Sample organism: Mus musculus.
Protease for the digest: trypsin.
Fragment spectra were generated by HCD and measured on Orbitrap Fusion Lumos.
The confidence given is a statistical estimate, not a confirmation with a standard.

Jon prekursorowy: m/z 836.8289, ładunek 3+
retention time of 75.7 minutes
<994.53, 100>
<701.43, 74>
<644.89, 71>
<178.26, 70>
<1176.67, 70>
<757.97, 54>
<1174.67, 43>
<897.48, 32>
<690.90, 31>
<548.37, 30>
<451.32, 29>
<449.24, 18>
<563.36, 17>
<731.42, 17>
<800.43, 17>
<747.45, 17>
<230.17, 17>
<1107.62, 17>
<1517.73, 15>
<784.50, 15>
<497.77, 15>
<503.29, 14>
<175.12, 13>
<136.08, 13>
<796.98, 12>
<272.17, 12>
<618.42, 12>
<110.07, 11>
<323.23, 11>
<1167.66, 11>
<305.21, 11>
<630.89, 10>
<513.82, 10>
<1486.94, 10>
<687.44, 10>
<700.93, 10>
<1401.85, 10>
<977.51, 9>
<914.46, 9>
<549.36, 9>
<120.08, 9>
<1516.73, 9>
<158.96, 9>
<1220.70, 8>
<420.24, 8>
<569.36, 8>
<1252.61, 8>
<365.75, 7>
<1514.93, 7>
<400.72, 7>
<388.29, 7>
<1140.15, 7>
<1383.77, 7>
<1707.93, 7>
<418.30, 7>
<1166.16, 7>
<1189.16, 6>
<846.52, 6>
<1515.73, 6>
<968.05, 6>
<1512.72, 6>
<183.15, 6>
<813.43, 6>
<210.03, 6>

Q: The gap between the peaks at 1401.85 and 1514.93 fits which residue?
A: The difference is 113.08, which corresponds to leucine or isoleucine (L/I), residue mass 113.08.

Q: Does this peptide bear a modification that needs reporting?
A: Yes, a TMTpro tag on the N-terminus.

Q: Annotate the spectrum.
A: 175.12 is y1, 503.29 is y4, 800.43 is y7, 400.72 is y7²⁺, 897.48 is y8, 449.24 is y8²⁺, 994.53 is y9, 497.77 is y9²⁺, 1107.62 is y10, 1220.70 is y11, 1383.77 is y12, 968.05 is y17²⁺, 365.75 is b4²⁺, 513.82 is b7²⁺, 563.36 is b8²⁺, 644.89 is b9²⁺, 1401.85 is b10, 701.43 is b10²⁺, 1514.93 is b11, 757.97 is b11²⁺, 977.51 is y9-NH3, 784.50 is b5-NH3, 846.52 is b13-NH3²⁺, 1486.94 is a11, 136.08 is Y immonium, 305.21 is intact tag

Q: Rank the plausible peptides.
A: (tmtpro)-GLVRAPQVYILPPPAEQLSR
How sure: 98%
Other candidates: none found

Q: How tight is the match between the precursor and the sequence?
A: Theoretical m/z 836.8256; mass error +4.0 ppm.

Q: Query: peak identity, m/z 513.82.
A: You are looking at b7²⁺ at m/z 513.82, which corresponds to the first 7 residues (GLVRAPQ), charge 2+.

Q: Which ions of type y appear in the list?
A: y1, y4, y7, y8, y9, y10, y11, y12 and y17.